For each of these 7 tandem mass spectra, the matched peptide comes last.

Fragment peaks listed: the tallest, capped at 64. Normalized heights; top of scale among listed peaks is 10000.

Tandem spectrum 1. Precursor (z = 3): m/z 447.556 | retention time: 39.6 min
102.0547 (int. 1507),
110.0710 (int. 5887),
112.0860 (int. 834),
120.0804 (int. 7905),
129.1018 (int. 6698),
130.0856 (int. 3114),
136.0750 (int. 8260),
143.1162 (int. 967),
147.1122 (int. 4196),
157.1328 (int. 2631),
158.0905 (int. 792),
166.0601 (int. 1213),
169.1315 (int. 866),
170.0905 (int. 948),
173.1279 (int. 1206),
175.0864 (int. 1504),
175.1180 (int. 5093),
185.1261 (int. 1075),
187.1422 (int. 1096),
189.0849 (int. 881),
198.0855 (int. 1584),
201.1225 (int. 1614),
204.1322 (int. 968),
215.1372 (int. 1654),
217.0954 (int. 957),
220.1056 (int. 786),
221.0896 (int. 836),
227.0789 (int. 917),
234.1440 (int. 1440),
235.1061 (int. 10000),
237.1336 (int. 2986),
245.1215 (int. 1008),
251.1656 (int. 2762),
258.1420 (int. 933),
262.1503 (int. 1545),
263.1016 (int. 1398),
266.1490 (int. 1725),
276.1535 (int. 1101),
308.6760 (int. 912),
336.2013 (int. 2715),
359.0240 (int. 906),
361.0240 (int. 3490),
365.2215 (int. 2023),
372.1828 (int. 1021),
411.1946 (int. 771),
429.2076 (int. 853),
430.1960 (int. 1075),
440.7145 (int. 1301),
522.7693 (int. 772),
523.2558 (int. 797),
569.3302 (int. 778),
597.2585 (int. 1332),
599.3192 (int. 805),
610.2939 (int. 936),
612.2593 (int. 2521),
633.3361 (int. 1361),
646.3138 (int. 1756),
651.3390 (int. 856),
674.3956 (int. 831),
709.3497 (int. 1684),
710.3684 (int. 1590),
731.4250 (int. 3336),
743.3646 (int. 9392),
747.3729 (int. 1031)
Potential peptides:
- DFVVHPGAGQADK, 0.90
Mods: none
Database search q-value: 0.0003
From protein: Ribosomal large subunit pseudouridine synthase D (rluD, Q9KU20)
Protein positions: 101-113
Measured neutral mass: 1339.646 Da
Labelled peaks: 110.0710 -> Imm-H, 120.0804 -> Imm-F, 129.1018 -> y1-H2O, 130.0856 -> y1-NH3, 147.1122 -> y1, 235.1061 -> a2, 263.1016 -> b2, 336.2013 -> VVH internal, 372.1828 -> y8^2+, 411.1946 -> PGAGQ internal, 440.7145 -> b9^2+, 646.3138 -> y7, 743.3646 -> y8

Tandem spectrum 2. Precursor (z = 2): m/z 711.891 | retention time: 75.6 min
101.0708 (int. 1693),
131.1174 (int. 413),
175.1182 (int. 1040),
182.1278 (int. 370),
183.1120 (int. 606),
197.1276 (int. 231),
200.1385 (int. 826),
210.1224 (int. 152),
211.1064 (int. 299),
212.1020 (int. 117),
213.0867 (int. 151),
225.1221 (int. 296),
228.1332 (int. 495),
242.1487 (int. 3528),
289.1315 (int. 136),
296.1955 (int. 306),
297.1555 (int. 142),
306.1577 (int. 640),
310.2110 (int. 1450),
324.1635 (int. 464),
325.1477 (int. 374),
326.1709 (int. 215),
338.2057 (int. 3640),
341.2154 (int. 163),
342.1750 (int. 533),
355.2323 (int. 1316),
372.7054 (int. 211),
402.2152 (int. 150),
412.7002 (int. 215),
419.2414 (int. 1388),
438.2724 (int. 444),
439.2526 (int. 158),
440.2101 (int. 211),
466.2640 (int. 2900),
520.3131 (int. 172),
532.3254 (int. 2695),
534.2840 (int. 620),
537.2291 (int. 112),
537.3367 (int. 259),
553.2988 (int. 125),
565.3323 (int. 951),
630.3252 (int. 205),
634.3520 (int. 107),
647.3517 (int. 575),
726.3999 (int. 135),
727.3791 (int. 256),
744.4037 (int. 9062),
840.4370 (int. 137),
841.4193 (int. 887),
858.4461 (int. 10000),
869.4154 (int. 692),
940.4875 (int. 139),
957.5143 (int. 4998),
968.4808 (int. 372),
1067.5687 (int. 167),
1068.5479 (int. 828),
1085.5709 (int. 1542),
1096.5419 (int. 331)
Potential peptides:
- (-17.03)-QLIQVNPDILMR, 0.99
Mods: cyclisation to pyroglutamate on the N-terminus
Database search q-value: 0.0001
From protein: Cyclic AMP receptor protein (VC_2614, Q9KNW6)
Protein positions: 105-116
Measured neutral mass: 1421.767 Da
Labelled peaks: 101.0708 -> Imm-Q, 175.1182 -> y1, 197.1276 -> a2, 200.1385 -> QV-CO internal, 212.1020 -> NP internal, 213.0867 -> PD internal, 225.1221 -> b2, 228.1332 -> QV internal, 242.1487 -> IQ internal, 289.1315 -> y2-NH3, 306.1577 -> y2, 310.2110 -> a3, 326.1709 -> PDI internal, 338.2057 -> b3, 341.2154 -> IQV internal, 342.1750 -> QVN internal, 355.2323 -> LIQ internal, 372.7054 -> y6^2+, 402.2152 -> y3-NH3, 419.2414 -> y3, 438.2724 -> a4, 439.2526 -> PDIL internal, 440.2101 -> NPDI internal, 466.2640 -> b4, 532.3254 -> y4, 534.2840 -> y9-H2O^2+, 537.3367 -> a5, 565.3323 -> b5, 630.3252 -> y5-NH3, 647.3517 -> y5, 726.3999 -> y6-H2O, 727.3791 -> y6-NH3, 744.4037 -> y6, 840.4370 -> y7-H2O, 841.4193 -> y7-NH3, 858.4461 -> y7, 940.4875 -> y8-NH3, 957.5143 -> y8, 1067.5687 -> y9-H2O, 1068.5479 -> y9-NH3, 1085.5709 -> y9

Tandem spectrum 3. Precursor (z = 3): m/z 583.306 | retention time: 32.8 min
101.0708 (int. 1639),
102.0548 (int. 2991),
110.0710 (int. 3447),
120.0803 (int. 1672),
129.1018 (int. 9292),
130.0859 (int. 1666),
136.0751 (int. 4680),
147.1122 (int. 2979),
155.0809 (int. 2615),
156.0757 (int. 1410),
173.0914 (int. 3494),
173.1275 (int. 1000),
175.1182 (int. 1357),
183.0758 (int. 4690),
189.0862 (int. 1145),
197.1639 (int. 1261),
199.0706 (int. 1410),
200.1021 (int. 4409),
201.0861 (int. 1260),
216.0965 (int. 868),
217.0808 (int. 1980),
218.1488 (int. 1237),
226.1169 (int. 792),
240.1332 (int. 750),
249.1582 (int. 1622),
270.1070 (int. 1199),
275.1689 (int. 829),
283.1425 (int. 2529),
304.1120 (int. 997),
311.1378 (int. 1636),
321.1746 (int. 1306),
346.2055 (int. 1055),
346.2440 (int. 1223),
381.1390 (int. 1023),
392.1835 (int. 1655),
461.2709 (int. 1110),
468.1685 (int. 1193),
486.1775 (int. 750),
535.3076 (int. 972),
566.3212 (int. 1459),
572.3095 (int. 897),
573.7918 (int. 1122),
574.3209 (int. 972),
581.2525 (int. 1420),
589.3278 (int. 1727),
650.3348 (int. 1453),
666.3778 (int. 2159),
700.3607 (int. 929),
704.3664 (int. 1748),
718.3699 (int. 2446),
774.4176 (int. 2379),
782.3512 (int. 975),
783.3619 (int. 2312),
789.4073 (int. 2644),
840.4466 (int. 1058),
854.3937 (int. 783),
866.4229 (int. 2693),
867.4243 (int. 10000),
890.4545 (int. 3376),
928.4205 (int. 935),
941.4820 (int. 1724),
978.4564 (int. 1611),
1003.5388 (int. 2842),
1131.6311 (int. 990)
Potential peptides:
- EASESIKLTAEQDKAK, 0.99
Mods: none
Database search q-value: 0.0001
From protein: Na(+)-translocating NADH-quinone reductase subunit C (nqrC, P0C6E0)
Protein positions: 99-114
Measured neutral mass: 1746.896 Da
Labelled peaks: 101.0708 -> Imm-Q, 102.0548 -> a1, 129.1018 -> y1-H2O, 130.0859 -> y1-NH3, 147.1122 -> y1, 173.0914 -> a2, 183.0758 -> b2-H2O, 201.0861 -> b2, 218.1488 -> y2, 270.1070 -> b3-H2O, 304.1120 -> SES internal, 346.2440 -> y3, 461.2709 -> y4, 486.1775 -> b5-H2O, 566.3212 -> y10^2+, 589.3278 -> y5, 666.3778 -> y12^2+, 700.3607 -> y6-H2O, 718.3699 -> y6, 774.4176 -> y14^2+, 789.4073 -> y7, 840.4466 -> b8-H2O, 890.4545 -> y8, 941.4820 -> b9-H2O, 1003.5388 -> y9, 1131.6311 -> y10

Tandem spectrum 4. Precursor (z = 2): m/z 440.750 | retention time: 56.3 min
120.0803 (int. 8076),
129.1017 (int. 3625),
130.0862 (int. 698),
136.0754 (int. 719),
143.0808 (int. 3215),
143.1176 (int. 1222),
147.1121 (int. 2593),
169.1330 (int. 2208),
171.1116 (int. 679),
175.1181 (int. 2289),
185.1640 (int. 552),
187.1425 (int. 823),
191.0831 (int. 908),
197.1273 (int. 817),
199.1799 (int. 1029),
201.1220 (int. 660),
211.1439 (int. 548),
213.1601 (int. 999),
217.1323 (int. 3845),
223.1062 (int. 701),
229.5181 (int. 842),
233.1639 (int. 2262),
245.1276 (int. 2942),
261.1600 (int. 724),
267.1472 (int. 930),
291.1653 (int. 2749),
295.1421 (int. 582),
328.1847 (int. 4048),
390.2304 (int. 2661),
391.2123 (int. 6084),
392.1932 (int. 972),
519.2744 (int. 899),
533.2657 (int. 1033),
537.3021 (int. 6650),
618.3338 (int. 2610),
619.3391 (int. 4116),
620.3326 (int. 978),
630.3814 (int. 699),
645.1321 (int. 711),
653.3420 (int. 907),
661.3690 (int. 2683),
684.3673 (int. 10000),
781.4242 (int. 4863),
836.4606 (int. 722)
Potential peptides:
- VPFFVGSK, 0.99
Mods: none
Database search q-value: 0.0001
From protein: Fructose-1,6-bisphosphatase class 1 (fbp, Q9KP35)
Protein positions: 314-321
Measured neutral mass: 879.485 Da
Labelled peaks: 120.0803 -> Imm-F, 129.1017 -> y1-H2O, 130.0862 -> y1-NH3, 147.1121 -> y1, 169.1330 -> a2, 197.1273 -> b2, 217.1323 -> PF-CO internal, 245.1276 -> PF internal, 267.1472 -> FF-CO internal, 291.1653 -> y3, 295.1421 -> FF internal, 390.2304 -> y4, 391.2123 -> y7^2+, 392.1932 -> PFF internal, 537.3021 -> y5, 684.3673 -> y6, 781.4242 -> y7

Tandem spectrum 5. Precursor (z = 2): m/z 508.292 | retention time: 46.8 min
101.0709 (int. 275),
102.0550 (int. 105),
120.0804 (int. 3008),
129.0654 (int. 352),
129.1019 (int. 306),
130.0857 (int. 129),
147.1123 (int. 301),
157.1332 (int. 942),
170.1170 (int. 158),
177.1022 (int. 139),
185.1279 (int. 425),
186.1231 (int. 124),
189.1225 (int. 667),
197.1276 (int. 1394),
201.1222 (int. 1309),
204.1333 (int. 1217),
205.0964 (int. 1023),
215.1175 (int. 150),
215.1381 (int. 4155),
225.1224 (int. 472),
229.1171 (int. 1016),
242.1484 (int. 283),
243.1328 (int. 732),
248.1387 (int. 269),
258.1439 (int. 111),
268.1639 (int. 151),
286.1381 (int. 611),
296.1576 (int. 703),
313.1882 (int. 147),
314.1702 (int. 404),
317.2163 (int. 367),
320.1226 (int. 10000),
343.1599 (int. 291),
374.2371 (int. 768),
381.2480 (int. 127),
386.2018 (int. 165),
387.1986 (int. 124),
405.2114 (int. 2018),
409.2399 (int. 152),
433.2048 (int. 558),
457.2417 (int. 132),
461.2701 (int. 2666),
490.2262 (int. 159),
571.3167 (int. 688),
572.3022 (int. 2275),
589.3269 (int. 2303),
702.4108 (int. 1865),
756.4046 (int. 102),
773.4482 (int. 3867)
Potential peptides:
- EIALQSGLGK, 0.99
Mods: none
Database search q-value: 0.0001
From protein: Pyruvate kinase (VC_0485, Q9KUN0)
Protein positions: 435-444
Measured neutral mass: 1014.569 Da
Labelled peaks: 101.0709 -> Imm-Q, 102.0550 -> a1, 129.1019 -> y1-H2O, 130.0857 -> y1-NH3, 147.1123 -> y1, 157.1332 -> IA-CO internal, 185.1279 -> IA internal, 186.1231 -> y2-H2O, 204.1333 -> y2, 215.1381 -> a2, 225.1224 -> b2-H2O, 242.1484 -> LQ internal, 243.1328 -> b2, 258.1439 -> SGL internal, 296.1576 -> b3-H2O, 313.1882 -> ALQ internal, 314.1702 -> b3, 317.2163 -> y3, 374.2371 -> y4, 386.2018 -> LQSG internal, 409.2399 -> b4-H2O, 461.2701 -> y5, 571.3167 -> y6-H2O, 572.3022 -> y6-NH3, 589.3269 -> y6, 702.4108 -> y7, 773.4482 -> y8

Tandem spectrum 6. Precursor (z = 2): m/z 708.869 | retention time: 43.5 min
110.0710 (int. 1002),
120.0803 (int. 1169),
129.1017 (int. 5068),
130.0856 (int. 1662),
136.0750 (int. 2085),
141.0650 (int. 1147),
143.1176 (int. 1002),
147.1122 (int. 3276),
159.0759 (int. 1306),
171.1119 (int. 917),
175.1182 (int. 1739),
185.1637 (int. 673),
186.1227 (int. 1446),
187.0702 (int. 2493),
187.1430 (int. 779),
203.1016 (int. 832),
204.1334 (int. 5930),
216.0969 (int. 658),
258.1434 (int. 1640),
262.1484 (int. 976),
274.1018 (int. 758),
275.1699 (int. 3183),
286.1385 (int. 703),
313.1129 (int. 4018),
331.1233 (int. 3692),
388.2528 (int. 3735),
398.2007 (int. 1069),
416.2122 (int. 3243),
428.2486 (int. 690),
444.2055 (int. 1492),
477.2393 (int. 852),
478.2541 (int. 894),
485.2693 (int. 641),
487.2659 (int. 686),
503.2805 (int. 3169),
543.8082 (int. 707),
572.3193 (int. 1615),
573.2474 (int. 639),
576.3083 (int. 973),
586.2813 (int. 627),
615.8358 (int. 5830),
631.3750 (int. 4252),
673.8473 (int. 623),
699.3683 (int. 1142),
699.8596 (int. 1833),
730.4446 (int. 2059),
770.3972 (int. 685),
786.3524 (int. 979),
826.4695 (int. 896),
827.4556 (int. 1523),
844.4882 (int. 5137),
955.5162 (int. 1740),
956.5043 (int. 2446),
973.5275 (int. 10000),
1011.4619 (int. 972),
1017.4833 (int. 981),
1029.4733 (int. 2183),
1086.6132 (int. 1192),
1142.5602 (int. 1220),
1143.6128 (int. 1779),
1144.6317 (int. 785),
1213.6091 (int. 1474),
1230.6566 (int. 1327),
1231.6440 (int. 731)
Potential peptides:
- ADSGIENVKDLAGK, 0.99
Mods: none
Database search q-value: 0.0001
From protein: Immunogenic protein (VC_0430, Q9KUT5)
Protein positions: 133-146
Measured neutral mass: 1415.723 Da
Labelled peaks: 129.1017 -> y1-H2O, 130.0856 -> y1-NH3, 143.1176 -> GI-CO internal, 147.1122 -> y1, 159.0759 -> a2, 171.1119 -> GI internal, 186.1227 -> y2-H2O, 187.0702 -> b2, 204.1334 -> y2, 258.1434 -> y3-NH3, 274.1018 -> b3, 275.1699 -> y3, 313.1129 -> b4-H2O, 331.1233 -> b4, 388.2528 -> y4, 416.2122 -> a5, 428.2486 -> KDLA internal, 444.2055 -> b5, 485.2693 -> y5-H2O, 487.2659 -> y9^2+, 503.2805 -> y5, 543.8082 -> y10^2+, 572.3193 -> y11^2+, 573.2474 -> b6, 615.8358 -> y12^2+, 631.3750 -> y6, 699.8596 -> prec-H2O^2+, 730.4446 -> y7, 786.3524 -> b8, 826.4695 -> y8-H2O, 827.4556 -> y8-NH3, 844.4882 -> y8, 955.5162 -> y9-H2O, 956.5043 -> y9-NH3, 973.5275 -> y9, 1011.4619 -> b10-H2O, 1029.4733 -> b10, 1086.6132 -> y10, 1142.5602 -> b11, 1213.6091 -> b12, 1230.6566 -> y12

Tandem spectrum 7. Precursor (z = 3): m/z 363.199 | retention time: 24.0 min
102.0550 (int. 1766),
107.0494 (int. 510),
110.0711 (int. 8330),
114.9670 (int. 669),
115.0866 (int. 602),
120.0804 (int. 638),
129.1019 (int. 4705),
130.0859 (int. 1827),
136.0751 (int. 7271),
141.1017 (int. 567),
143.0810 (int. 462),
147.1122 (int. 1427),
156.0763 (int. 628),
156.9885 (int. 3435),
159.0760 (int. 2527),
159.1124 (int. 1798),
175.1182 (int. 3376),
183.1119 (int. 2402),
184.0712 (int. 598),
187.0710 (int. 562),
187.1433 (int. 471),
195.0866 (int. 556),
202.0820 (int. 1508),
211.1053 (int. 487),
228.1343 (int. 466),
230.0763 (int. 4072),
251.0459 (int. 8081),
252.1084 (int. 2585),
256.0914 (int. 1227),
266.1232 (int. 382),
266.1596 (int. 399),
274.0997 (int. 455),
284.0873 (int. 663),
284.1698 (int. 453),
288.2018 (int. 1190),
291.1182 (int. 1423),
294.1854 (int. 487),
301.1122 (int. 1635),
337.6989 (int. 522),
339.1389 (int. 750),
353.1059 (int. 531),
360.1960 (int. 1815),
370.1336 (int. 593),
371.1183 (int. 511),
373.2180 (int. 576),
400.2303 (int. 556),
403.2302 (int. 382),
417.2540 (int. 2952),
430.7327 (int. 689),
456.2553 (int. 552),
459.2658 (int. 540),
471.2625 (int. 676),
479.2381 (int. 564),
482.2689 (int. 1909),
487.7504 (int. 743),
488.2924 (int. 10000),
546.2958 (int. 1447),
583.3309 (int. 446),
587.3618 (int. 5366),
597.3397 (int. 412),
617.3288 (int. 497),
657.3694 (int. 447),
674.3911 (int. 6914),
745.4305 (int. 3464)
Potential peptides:
- LNDASVANRK, 0.99
Mods: none
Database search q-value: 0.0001
From protein: Methyl-accepting chemotaxis protein (VC_A0176, Q9KMZ0)
Protein positions: 116-125
Measured neutral mass: 1086.575 Da
Labelled peaks: 129.1019 -> y1-H2O, 130.0859 -> y1-NH3, 147.1122 -> y1, 211.1053 -> b2-NH3, 228.1343 -> b2, 294.1854 -> y5^2+, 301.1122 -> NDA internal, 337.6989 -> y6^2+, 373.2180 -> y7^2+, 400.2303 -> y3-NH3, 417.2540 -> y3, 430.7327 -> y8^2+, 471.2625 -> y4-NH3, 479.2381 -> y9-NH3^2+, 487.7504 -> y9^2+, 488.2924 -> y4, 587.3618 -> y5, 657.3694 -> y6-NH3, 674.3911 -> y6, 745.4305 -> y7

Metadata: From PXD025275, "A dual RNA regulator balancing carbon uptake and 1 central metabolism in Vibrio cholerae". Organism(s): Vibrio cholerae O1 biovar El Tor str. N16961. Sample details: material: cell lysate immunoprecipitate; genotype: wild type with SPA-tagged vcdP over-expression plasmid; treatment: anti-FLAG pull-down; medium: LB; time: mid-log phase. Digest: trypsin. Instrument: Q Exactive Plus; fragmentation: HCD.